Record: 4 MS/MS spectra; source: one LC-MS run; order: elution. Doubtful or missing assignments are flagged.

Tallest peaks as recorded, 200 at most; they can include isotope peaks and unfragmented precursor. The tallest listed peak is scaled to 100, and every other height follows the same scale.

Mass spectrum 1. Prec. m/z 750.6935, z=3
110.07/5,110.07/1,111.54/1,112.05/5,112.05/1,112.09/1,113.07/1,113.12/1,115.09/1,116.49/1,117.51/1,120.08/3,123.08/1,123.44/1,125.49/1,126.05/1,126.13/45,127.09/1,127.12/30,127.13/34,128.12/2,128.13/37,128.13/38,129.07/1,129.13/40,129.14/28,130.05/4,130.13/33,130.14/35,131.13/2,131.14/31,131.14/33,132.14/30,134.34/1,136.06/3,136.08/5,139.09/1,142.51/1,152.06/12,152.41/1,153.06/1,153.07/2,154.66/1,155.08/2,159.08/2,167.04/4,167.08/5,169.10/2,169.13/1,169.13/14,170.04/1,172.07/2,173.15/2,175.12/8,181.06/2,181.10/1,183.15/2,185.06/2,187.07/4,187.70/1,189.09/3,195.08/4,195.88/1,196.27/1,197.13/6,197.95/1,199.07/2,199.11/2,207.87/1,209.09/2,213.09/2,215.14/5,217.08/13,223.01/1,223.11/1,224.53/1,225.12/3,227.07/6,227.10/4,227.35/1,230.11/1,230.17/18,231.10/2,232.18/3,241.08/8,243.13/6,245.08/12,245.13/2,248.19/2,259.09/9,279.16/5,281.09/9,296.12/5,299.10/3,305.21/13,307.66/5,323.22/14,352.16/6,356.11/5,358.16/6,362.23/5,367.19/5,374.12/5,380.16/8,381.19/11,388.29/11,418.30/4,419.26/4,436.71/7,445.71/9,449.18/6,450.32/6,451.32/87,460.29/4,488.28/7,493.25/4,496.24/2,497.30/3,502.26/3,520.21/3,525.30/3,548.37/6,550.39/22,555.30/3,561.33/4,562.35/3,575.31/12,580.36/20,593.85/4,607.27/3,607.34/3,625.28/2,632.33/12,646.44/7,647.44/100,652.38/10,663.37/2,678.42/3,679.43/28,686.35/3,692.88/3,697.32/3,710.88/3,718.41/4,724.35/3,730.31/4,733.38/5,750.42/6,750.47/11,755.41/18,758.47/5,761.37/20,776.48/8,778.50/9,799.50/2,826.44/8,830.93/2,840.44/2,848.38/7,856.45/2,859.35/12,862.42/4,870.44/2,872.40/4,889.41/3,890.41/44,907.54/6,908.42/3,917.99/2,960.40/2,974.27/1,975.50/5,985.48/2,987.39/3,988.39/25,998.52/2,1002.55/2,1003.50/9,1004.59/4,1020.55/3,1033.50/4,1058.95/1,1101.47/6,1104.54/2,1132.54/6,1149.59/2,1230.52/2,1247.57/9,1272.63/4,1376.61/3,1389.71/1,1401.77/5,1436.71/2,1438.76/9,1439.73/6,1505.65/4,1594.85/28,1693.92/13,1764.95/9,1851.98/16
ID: (tmtpro)-GGS(ph)SGEELEDEEPVK(tmtpro)
Assignment confidence: medium, 75%
Lower-ranked matches: (tmtpro)-GGSS(ph)GEELEDEEPVK(tmtpro) - very low, 20%
Measured neutral mass: 2249.059 Da
Assigned peaks (best match): 451.32 is y1, 550.39 is y2, 647.44 is y3, 776.48 is y4, 1020.55 is y6, 1149.59 is y7, 362.23 is b1, 419.26 is b2, 730.31 is b5, 859.35 is b6, 988.39 is b7, 1101.47 is b8, 1230.52 is b9, 758.47 is y4-H2O, 1002.55 is y6-H2O, 488.28 is b3-H3PO4, 632.33 is b5-H3PO4, 761.37 is b6-H3PO4, 890.41 is b7-H3PO4, 1003.50 is b8-H3PO4, 1132.54 is b9-H3PO4, 1247.57 is b10-H3PO4, 1376.61 is b11-H3PO4, 1505.65 is b12-H3PO4, 960.40 is a7, 159.08 is int. GE-CO, 169.13 is int. PV-CO, 187.07 is int. GE, 197.13 is int. PV, 199.11 is int. EP-CO, 209.09 is int. EP-H2O, 215.14 is int. EL-CO, 217.08 is int. ED-CO, 225.12 is int. EL-H2O, 227.07 is int. ED-H2O, 227.10 is int. EP, 231.10 is int. EE-CO, 241.08 is int. EE-H2O, 243.13 is int. EL, 245.08 is int. ED, 259.09 is int. EE, 356.11 is int. EDE-H2O, 358.16 is int. LED, 374.12 is int. EDE, 305.21 is whole tag, 126.13 is reporter, 127.12 is reporter, 127.13 is reporter, 128.12 is reporter, 128.13 is reporter, 128.13 is reporter, 129.13 is reporter, 129.14 is reporter, 130.13 is reporter, 130.14 is reporter, 131.13 is reporter, 131.14 is reporter, 131.14 is reporter, 132.14 is reporter

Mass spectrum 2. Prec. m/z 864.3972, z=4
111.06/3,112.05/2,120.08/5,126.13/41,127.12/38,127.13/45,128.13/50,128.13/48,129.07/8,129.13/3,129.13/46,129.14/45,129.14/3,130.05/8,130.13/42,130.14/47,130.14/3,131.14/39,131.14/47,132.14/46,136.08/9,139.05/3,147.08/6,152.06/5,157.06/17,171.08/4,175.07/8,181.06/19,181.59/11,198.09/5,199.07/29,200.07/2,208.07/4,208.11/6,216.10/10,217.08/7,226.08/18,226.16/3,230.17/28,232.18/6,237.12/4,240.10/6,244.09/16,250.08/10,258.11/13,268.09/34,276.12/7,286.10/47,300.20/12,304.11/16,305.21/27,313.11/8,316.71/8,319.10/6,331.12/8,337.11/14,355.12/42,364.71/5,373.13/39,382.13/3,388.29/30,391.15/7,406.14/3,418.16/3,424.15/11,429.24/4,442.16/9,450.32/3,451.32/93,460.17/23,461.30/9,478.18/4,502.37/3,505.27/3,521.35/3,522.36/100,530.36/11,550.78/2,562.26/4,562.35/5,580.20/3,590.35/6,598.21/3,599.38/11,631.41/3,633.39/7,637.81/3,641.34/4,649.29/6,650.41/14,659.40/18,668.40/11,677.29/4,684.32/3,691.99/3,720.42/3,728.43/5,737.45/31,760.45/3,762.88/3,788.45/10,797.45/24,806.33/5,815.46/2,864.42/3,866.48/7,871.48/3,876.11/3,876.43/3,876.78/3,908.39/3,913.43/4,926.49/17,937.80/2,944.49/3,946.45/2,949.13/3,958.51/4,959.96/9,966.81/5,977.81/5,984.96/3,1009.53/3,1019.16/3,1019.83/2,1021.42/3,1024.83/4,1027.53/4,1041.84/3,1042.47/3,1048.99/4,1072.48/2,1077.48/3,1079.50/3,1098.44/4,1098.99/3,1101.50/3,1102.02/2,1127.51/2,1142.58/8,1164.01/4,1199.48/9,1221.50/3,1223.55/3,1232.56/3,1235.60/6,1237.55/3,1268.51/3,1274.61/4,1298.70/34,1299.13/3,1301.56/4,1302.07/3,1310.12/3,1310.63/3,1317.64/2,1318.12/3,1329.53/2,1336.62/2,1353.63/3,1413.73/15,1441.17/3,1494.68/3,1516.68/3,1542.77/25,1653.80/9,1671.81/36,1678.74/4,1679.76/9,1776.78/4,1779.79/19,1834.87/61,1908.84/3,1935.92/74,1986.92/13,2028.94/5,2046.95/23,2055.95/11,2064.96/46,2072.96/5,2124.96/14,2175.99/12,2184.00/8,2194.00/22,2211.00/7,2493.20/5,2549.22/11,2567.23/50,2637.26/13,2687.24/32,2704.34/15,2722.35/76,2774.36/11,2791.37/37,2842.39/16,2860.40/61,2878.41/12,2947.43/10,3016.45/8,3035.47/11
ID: (ac)-SSSSSSS(ph)PK(tmtpro)EETYEEDREFESQAK(tmtpro)
Assignment confidence: medium, 80%
Lower-ranked matches: (ac)-SSSSSS(ph)SPK(tmtpro)EETYEEDREFESQAK(tmtpro) - very low, 5%; (ac)-SSSSSSSPK(tmtpro)EET(ph)YEEDREFESQAK(tmtpro) - very low, 5%; (ac)-SSSSS(ph)SSPK(tmtpro)EETYEEDREFESQAK(tmtpro) - very low, 5%
Measured neutral mass: 3453.560 Da
Assigned peaks (best match): 451.32 is y1, 226.16 is y1^2+, 522.36 is y2, 650.41 is y3, 737.45 is y4, 866.48 is y5, 1298.70 is y8, 1413.73 is y9, 1542.77 is y10, 1671.81 is y11, 1834.87 is y12, 1935.92 is y13, 2064.96 is y14, 2194.00 is y15, 876.11 is y16^3+, 217.08 is b2, 304.11 is b3, 391.15 is b4, 478.18 is b5, 1021.42 is b15^2+, 1221.50 is b18^2+, 633.39 is y3-NH3, 720.42 is y4-NH3, 641.34 is y8-NH3^2+, 762.88 is y10-H2O^2+, 1653.80 is y11-H2O, 959.96 is y13-NH3^2+, 2046.95 is y14-H2O, 2175.99 is y15-H2O, 199.07 is b2-H2O, 286.10 is b3-H2O, 373.13 is b4-H2O, 460.17 is b5-H2O, 276.12 is a3, 147.08 is int. SS-CO, 157.06 is int. SS-H2O, 175.07 is int. SS, 198.09 is int. SQ-H2O, 216.10 is int. SQ, 502.37 is int. PK(tmtpro)-CO, 530.36 is int. PK(tmtpro), 562.26 is int. REFE, 562.35 is int. K(tmtpro)E, 659.40 is int. PK(tmtpro)E, 788.45 is int. PK(tmtpro)EE, 120.08 is F immonium, 136.08 is Y immonium, 305.21 is whole tag, 126.13 is reporter, 127.12 is reporter, 127.13 is reporter, 128.13 is reporter, 128.13 is reporter, 129.13 is reporter, 129.13 is reporter, 129.14 is reporter, 129.14 is reporter, 130.13 is reporter, 130.14 is reporter, 130.14 is reporter, 131.14 is reporter, 131.14 is reporter, 132.14 is reporter, 200.07 is b2-H2O isotope

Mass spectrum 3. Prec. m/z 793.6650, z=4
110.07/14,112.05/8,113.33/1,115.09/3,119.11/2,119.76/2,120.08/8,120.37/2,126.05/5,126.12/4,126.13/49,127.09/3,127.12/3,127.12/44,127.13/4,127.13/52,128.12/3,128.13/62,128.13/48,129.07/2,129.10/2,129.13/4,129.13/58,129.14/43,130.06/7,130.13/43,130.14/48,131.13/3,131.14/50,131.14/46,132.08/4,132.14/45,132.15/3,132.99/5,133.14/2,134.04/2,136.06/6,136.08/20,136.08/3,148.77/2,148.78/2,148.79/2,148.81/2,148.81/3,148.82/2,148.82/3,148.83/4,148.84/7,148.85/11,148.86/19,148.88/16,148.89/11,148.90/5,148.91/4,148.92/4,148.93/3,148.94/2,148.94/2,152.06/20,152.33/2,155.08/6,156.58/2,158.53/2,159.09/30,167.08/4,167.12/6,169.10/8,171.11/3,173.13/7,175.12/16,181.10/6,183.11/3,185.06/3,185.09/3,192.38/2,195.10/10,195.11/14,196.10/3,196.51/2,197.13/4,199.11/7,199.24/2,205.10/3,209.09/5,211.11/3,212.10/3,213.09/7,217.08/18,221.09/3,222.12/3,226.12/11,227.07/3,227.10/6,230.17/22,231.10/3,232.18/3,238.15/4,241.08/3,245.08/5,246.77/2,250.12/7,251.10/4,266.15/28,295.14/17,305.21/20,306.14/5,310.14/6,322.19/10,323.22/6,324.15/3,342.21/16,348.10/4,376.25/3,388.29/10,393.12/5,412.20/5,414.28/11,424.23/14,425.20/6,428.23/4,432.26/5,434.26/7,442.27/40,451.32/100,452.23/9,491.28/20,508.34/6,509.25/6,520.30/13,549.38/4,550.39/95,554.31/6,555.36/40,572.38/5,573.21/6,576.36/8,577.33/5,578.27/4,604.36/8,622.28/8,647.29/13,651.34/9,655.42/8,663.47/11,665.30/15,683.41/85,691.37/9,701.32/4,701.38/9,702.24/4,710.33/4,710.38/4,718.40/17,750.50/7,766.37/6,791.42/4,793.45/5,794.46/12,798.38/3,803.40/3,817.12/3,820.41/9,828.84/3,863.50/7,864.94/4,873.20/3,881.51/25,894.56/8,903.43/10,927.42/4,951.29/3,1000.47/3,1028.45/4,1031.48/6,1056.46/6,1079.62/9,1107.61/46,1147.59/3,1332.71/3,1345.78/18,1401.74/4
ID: (tmtpro)-HLQPTPEPQS(ph)PTEPPAWGSSIVK(tmtpro)
Assignment confidence: fairly high, 95%
Monoisotopic mass: 3170.6299 Da | Share of listed intensity explained: 66% | Measured neutral mass: 3170.631 Da
Assigned peaks: 451.32 is y1, 550.39 is y2, 663.47 is y3, 750.50 is y4, 894.56 is y6, 1345.78 is y10, 442.27 is b1, 555.36 is b2, 683.41 is b3, 342.21 is b3^2+, 881.51 is b5, 1107.61 is b7, 554.31 is b7^2+, 1147.59 is y19-H3PO4^2+, 863.50 is b5-H2O, 432.26 is b5-H2O^2+, 1401.74 is b10-H3PO4, 701.38 is b10-H3PO4^2+, 864.94 is b13-H3PO4^2+, 414.28 is a1, 655.42 is a3, 1079.62 is a7, 167.12 is int. PP-CO, 169.10 is int. PA, 171.11 is int. PT-CO, 181.10 is int. PT-H2O, 195.11 is int. PP, 199.11 is int. PT, 209.09 is int. PE-H2O, 213.09 is int. TE-H2O, 226.12 is int. QP, 227.10 is int. PE, 231.10 is int. TE, 266.15 is int. PPA, 306.14 is int. PEP-H2O, 324.15 is int. PEP, 393.12 is int. PQS(ph), 412.20 is int. PAWG, 425.20 is int. PTPE, 452.23 is int. PPAW, 509.25 is int. PPAWG, 110.07 is H immonium, 159.09 is W immonium, 305.21 is whole tag, 126.12 is reporter, 126.13 is reporter, 127.12 is reporter, 127.12 is reporter, 127.13 is reporter, 127.13 is reporter, 128.12 is reporter, 128.13 is reporter, 128.13 is reporter, 129.13 is reporter, 129.13 is reporter, 129.14 is reporter, 130.13 is reporter, 130.14 is reporter, 131.13 is reporter, 131.14 is reporter, 131.14 is reporter, 132.14 is reporter, 132.15 is reporter, 133.14 is reporter

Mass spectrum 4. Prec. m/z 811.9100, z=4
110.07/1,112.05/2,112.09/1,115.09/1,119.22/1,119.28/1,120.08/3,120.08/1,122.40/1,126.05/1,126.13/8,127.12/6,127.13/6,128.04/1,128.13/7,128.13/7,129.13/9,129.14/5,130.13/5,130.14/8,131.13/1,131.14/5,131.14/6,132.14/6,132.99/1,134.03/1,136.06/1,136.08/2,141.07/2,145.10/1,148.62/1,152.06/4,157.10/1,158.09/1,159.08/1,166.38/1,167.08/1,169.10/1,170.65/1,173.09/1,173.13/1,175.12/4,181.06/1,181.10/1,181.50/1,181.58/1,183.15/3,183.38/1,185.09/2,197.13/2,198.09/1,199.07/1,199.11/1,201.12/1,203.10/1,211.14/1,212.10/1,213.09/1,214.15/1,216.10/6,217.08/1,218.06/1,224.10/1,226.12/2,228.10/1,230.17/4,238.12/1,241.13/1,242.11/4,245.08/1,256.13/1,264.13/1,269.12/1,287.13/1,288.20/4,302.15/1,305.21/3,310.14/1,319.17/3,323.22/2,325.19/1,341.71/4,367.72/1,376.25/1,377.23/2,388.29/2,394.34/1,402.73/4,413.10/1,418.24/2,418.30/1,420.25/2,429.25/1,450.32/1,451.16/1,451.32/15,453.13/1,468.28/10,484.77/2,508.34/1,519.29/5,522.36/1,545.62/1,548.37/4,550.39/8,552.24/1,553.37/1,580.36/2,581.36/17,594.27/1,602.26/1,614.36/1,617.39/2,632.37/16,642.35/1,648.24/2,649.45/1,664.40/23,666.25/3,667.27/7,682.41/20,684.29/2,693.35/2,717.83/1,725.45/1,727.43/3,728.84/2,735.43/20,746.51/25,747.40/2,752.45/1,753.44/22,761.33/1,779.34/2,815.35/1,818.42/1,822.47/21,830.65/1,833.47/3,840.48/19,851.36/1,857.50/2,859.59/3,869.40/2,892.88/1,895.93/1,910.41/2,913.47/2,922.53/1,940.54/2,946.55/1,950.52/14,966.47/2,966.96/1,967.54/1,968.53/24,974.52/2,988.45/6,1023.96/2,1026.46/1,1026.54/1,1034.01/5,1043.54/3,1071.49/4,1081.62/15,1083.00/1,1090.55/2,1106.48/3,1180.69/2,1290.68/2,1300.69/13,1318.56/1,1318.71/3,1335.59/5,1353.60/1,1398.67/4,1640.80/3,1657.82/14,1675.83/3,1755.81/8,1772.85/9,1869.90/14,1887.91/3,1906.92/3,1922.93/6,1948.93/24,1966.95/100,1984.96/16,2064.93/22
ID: (tmtpro)-YLTASQLVPPDNQDTRS(ph)NLDITVGSR
Assignment confidence: fairly high, 90%
Lower-ranked matches: (tmtpro)-YLTASQLVPPDNQDT(ph)RSNLDITVGSR - very low, 5%
Monoisotopic mass: 3243.6097 Da | Share of listed intensity explained: 66% | Measured neutral mass: 3243.611 Da
Assigned peaks (best match): 175.12 is y1, 319.17 is y3, 418.24 is y4, 519.29 is y5, 632.37 is y6, 747.40 is y7, 974.52 is y9, 1398.67 is y12, 1755.81 is y15, 2064.93 is y18, 468.28 is b1, 581.36 is b2, 682.41 is b3, 753.44 is b4, 840.48 is b5, 968.53 is b6, 1081.62 is b7, 1180.69 is b8, 158.09 is y1-NH3, 302.15 is y3-NH3, 614.36 is y6-H2O, 1043.54 is y10-H3PO4, 1300.69 is y12-H3PO4, 1657.82 is y15-H3PO4, 869.40 is y15-H2O^2+, 1772.85 is y16-H3PO4, 1869.90 is y17-H3PO4, 1966.95 is y18-H3PO4, 1023.96 is y18-H2O^2+, 664.40 is b3-H2O, 735.43 is b4-H2O, 822.47 is b5-H2O, 950.52 is b6-H2O, 553.37 is a2, 725.45 is a4, 940.54 is a6, 141.07 is int. AS-H2O, 145.10 is int. TA-CO, 157.10 is int. VG, 159.08 is int. AS, 173.09 is int. TA, 173.13 is int. TV-CO, 185.09 is int. PD-CO, 197.13 is int. VP, 198.09 is int. SQ-H2O, 199.07 is int. DT-H2O, 201.12 is int. TV, 213.09 is int. PD, 216.10 is int. SQ, 217.08 is int. DT, 269.12 is int. ASQ-H2O, 287.13 is int. ASQ, 310.14 is int. PPD, 552.24 is int. PPDNQ, 667.27 is int. PPDNQD, 112.09 is R-NH3 immonium, 136.08 is Y immonium, 305.21 is whole tag, 126.13 is reporter, 127.12 is reporter, 127.13 is reporter, 128.13 is reporter, 128.13 is reporter, 129.13 is reporter, 129.14 is reporter, 130.13 is reporter, 130.14 is reporter, 131.13 is reporter, 131.14 is reporter, 131.14 is reporter, 132.14 is reporter

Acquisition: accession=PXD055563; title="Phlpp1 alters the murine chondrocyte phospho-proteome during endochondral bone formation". Derived from Mus musculus. Experimental condition: material: chondrocytes; extract: phosphopeptide enriched (Fe-NTA); fraction: 01. The proteins underwent trypsin digestion. The data come from Orbitrap Fusion Lumos.